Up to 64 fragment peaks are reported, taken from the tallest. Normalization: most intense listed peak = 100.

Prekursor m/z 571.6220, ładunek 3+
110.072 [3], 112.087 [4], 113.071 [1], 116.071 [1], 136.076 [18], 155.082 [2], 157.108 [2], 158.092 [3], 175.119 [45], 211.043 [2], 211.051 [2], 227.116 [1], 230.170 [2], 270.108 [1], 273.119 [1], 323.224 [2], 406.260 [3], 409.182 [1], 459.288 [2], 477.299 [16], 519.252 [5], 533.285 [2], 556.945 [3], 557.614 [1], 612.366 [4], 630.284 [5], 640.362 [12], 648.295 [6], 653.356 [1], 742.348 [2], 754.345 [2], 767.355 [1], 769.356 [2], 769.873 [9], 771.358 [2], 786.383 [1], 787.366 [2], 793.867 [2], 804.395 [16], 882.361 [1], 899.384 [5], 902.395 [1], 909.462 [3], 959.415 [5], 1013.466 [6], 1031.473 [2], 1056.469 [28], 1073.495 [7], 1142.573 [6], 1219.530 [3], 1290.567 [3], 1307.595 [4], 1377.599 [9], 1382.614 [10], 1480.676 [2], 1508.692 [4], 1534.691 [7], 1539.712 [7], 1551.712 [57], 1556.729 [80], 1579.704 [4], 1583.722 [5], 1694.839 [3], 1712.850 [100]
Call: (+304.21)-TAYPGDRETQDR
Estimated confidence: 99%
Calculated monoisotopic mass: 1711.8450 Da; Matched intensity: 56%; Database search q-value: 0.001; Protein match: Cadherin-19 (LOC103060058, A0A9F2QXH0); Position in protein: 139-150; Species: Python bivittatus; Neutral mass: 1711.844 Da
What each peak is: prec = 1712.850; y1 = 175.119; y9-NH3 = 1056.469; imm. Y = 136.076; b2 = 477.299; y6 = 804.395; b3 = 640.362; b11++ = 769.873; y9 = 1073.495; y5 = 648.295; y4 = 519.252; y5-H2O = 630.284; y8-NH3 = 959.415; imm. R-NH3 = 112.087; a3 = 612.366; y11 = 1307.595; b1 = 406.260; b6 = 909.462; y11-NH3 = 1290.567; y10-NH3 = 1219.530; y1-NH3 = 158.092; y6-NH3 = 787.366; b7++ = 533.285; y1-H2O = 157.108; b2-H2O = 459.288; internal PGD = 270.108; y7-NH3 = 902.395; y2-NH3 = 273.119; y6-H2O = 786.383

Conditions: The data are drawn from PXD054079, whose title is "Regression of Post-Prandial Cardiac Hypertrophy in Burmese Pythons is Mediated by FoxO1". Origin (species): Python bivittatus. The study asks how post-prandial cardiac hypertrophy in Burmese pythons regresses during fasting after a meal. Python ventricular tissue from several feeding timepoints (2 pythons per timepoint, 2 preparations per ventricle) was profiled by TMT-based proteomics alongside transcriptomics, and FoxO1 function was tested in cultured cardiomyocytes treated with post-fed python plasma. Sample conditions: material: heart ventricle tissue; mixed: pooled feeding timepoints (TMT multiplex). Protein digestion was performed with trypsin. The peptides were measured on Q Exactive HF-X. Peaks come from MaxQuant's processed lists, in which most multiply charged fragments are given as 1+.